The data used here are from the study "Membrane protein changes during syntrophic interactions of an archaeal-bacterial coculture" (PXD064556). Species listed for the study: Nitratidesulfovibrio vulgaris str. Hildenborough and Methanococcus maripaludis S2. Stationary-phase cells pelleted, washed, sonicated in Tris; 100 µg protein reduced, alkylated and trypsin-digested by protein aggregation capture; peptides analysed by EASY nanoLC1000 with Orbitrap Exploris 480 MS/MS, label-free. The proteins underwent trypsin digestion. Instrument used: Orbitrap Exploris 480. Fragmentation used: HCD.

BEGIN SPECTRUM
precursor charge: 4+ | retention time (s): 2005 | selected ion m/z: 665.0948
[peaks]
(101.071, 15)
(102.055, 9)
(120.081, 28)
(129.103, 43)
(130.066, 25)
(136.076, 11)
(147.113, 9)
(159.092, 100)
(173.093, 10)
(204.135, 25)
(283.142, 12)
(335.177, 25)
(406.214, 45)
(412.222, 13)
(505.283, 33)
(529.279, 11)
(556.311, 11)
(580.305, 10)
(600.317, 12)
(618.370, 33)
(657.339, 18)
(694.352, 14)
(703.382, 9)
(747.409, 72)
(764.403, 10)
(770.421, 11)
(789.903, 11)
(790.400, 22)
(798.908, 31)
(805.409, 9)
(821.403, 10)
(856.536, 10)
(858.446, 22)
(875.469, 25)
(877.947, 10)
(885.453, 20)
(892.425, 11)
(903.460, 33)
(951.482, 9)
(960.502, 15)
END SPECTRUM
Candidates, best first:
1. EAFKAAGLDPDKAPANWQELVAMGK (confidence 0.90)
Formula: C119H185N31O36S | Calculated monoisotopic mass: 2656.3319 Da | Share of listed intensity explained: 82% | Cleavages seen: 10 of 24 | Taxon: Nitratidesulfovibrio vulgaris | Measured neutral mass: 2656.350 Da | Order taken from the database: E1-D9, P10-N16
Annotated peaks: 101.071 immonium Q | 102.055 a1 | 120.081 immonium F | 129.103 y1-18 | 147.113 y1 | 159.092 immonium W | 173.093 a2 | 204.135 y2 | 283.142 int PAN | 335.177 y3 | 406.214 y4 | 412.222 int PDKA | 505.283 y5 | 529.279 b5-18 | 600.317 b6-18 | 618.370 y6 | 657.339 b7-18 | 747.409 y7 | 770.421 b8-18 | 789.903 b16-18^2+ | 790.400 b16-17^2+ | 798.908 b16^2+ | 858.446 y8-17 | 875.469 y8 | 877.947 y16^2+ | 885.453 b9-18 | 903.460 b9